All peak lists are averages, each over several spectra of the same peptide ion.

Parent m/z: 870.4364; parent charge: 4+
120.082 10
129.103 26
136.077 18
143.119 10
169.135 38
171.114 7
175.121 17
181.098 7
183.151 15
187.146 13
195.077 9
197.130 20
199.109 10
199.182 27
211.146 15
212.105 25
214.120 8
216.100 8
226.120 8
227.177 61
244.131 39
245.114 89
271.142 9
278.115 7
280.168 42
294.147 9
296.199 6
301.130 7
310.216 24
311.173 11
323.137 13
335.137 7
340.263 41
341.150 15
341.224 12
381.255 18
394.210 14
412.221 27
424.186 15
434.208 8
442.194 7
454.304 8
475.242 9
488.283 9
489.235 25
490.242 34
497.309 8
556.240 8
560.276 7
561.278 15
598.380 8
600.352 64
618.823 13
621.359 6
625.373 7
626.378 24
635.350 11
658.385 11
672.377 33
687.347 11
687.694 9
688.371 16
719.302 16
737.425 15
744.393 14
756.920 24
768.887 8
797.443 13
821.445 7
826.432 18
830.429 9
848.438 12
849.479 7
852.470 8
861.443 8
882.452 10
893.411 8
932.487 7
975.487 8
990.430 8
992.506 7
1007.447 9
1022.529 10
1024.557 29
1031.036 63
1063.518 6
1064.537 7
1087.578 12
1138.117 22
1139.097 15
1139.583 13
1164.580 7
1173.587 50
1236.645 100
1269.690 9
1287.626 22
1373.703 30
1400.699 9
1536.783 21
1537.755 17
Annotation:
imm(Y) 136.077
y1 175.121
int PGG 212.105
int NYG 335.137
b3-H2O 341.150
int PTVN 412.221
int NYGV 434.208
b4-H2O 442.194
b5-H2O 556.240
y6 600.352
y12++ 618.823
y13++ 687.347
y19+++ 687.694
int PTVNIY 688.371
b6-H2O 719.302
y14++ 768.887
y16++ 882.452
b8 893.411
b9-H2O 990.430
y19-NH3++ 1022.529
y10 1024.557
y19++ 1031.036
y20++ 1087.578
y21++ 1138.117
y11 1139.583
y12 1236.645
y13 1373.703
b13-H2O 1400.699
y14 1536.783
Possible sequences:
1. ETQTNYGVN[+0.9840]PVTLPTVNIYHPDSSIHPGGLTR | 90%
Elemental formula: C153H236N42O51
Calculated mass: 3477.7165 Da
Cleavages seen: 12 of 31
Order not fixed by the main ion series: E1-V8, N9-V11, P14-V16, N17-I18, S23-H26, P27-T31

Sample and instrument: organism=Escherichia coli. Precursors were fragmented using HCD.